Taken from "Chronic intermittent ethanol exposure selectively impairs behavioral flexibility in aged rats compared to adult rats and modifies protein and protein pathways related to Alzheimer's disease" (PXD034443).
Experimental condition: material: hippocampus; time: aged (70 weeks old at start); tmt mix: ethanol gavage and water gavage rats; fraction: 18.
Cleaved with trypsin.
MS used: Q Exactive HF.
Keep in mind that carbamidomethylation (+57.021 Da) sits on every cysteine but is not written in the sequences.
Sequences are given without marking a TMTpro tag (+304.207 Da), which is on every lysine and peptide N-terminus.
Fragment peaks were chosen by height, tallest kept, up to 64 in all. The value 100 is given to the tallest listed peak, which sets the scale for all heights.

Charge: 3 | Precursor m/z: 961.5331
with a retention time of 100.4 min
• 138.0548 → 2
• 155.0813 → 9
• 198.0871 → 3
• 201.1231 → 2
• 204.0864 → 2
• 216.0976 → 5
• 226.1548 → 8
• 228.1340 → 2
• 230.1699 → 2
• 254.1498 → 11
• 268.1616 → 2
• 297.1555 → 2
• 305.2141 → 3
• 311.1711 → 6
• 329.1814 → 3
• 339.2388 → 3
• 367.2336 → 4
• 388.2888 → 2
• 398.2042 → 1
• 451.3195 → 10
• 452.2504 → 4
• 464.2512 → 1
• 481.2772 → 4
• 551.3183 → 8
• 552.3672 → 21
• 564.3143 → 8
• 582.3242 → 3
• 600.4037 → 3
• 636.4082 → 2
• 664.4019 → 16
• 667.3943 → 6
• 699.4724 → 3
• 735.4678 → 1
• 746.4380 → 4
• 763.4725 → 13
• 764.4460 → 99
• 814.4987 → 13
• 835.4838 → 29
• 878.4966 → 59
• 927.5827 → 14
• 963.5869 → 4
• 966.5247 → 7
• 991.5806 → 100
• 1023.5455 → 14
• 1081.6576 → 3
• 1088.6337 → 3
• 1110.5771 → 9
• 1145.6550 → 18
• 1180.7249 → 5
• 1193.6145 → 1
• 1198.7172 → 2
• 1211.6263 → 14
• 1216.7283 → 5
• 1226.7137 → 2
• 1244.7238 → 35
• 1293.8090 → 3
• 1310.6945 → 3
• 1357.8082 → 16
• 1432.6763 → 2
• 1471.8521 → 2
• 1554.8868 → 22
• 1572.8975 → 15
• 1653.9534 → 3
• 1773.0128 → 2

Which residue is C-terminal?
K = lysine.

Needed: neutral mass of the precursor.
Using (m/z − 1.00728) × 3, the mass is 2881.577 Da.

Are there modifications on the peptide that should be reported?
Yes. Mods: oxidation on M1.

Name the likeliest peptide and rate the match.
M[+15.9949]VLVDLPGVINTVTSGMAPDTK - very high

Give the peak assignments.
internal-PG (155.08) | internal-NT-H2O (198.09) | internal-TV (201.12) | internal-NT (216.10) | internal-IN (228.13) | internal-PGV (254.15) | cleaved tag (305.21) | internal-INT-H2O (311.17) | internal-INT (329.18) | internal-LPGV (367.23) | y1 (451.32) | b1 (452.25) | internal-PGVIN (481.28) | b2 (551.32) | y2 (552.37) | internal-PGVINT (582.32) | b3-CH4SO (600.40) | a3 (636.41) | b3 (664.40) | y3 (667.39) | b4-CH4SO (699.47) | y4-H2O (746.44) | b4 (763.47) | y4 (764.45) | b5-CH4SO (814.50) | y5 (835.48) | b5 (878.50) | b6-CH4SO (927.58) | a6 (963.59) | y6 (966.52) | b6 (991.58) | y7 (1023.55) | b8-CH4SO (1081.66) | b7 (1088.63) | y8 (1110.58) | b8 (1145.66) | b9-CH4SO (1180.72) | y9-H2O (1193.61) | y9 (1211.63) | a9 (1216.73) | b9-H2O (1226.71) | b9 (1244.72) | b10-CH4SO (1293.81) | y10 (1310.69) | b10 (1357.81) | b11 (1471.85) | b12-H2O (1554.89) | b12 (1572.90) | b13-H2O (1653.95) | b14 (1773.01)

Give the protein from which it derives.
Dynamin-like GTPase OPA1, mitochondrial (Opa1, Q2TA68), residues 394 to 415.